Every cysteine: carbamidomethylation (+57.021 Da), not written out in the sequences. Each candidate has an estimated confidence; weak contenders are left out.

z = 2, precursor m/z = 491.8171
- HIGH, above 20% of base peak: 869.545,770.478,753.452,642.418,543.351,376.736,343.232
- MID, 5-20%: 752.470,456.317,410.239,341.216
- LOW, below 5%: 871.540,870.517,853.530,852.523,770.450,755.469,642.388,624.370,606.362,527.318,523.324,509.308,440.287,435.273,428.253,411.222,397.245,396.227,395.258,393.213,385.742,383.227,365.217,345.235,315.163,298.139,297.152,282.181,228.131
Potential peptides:
#1 IVQVSIPVK | 99%
Molecular formula: C46H83N11O12 | Precursor mass error: -2.7 ppm | Intensity explained: 87% | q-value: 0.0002 | Protein match: Glutamate dehydrogenase (NEF87_004432, A0ABY6HZ48) | Location: 38-46
Identified fragments: 315.163 internal QVS; 341.216 b3; 343.232 y3; 376.736 y7-18^2; 385.742 y7^2; 397.245 internal VSIP; 428.253 internal QVSI; 435.273 y8^2; 440.287 b4; 456.317 y4; 509.308 b5-18; 527.318 b5; 543.351 y5; 642.418 y6; 752.470 y7-18; 753.452 y7-17; 770.478 y7; 852.523 y8-17; 853.530 y8-17 iso1; 869.545 y8

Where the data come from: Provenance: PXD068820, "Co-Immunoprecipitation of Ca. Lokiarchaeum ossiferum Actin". In terms of species, the sample is from Candidatus Lokiarchaeum ossiferum. Mild formaldehyde crosslinking, detergent lysis, anti-Lokiactin or IgG magnetic-bead IP; on-bead LysC/trypsin digestion, C18 StageTips; nanoLC (Aurora C18, 60 min gradient) on timsTOF HT in DDA-PASEF mode; FragPipe label-free quantification. The sample: material: formaldehyde-crosslinked cell lysate; treatment: IgG beads (control); extract: immunoprecipitation, on-bead digest. Digested with trypsin. MS instrument: timsTOF HT.